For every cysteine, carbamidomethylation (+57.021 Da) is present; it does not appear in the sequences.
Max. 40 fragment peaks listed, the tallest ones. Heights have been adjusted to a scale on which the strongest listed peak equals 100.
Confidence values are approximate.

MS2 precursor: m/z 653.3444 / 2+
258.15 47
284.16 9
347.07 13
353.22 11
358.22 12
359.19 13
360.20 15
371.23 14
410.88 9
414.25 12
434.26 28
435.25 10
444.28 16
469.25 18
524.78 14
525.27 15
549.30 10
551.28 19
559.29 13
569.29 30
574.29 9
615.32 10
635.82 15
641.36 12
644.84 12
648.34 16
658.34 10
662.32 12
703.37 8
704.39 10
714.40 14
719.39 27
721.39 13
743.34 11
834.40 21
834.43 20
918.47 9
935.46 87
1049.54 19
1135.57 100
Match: GLSLTDAVDKMR
Chance of being right: 99%
Cleavages seen: 7 of 11 | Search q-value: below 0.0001 | From protein: Carboxyl-terminal protease (BruAb1_1816, Q57B53) | Position in protein: 147-158 | Residues the ladder does not order: G1-L2, V8-D9, K10-R12
Assignments: y3 (434.26); y5 (648.34); y6 (719.39); y6 2+ (360.20); y7 (834.40); y8 (935.46); y9 2+ (524.78); y10 (1135.57); b3 (258.15); b4 (371.23); b7 (658.34); y10-H2O 2+ (559.29); b4-H2O (353.22); b6-H2O (569.29); precursor-NH3 2+ (644.84)

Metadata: The sample comes from Brucella abortus. Recorded for this sample: material: cell lysate; extract: Strep-tag affinity pull-down of MpcA (MagStrep XT beads). Protein digestion was performed with trypsin. The experiment used timsTOF Pro as its mass spectrometer.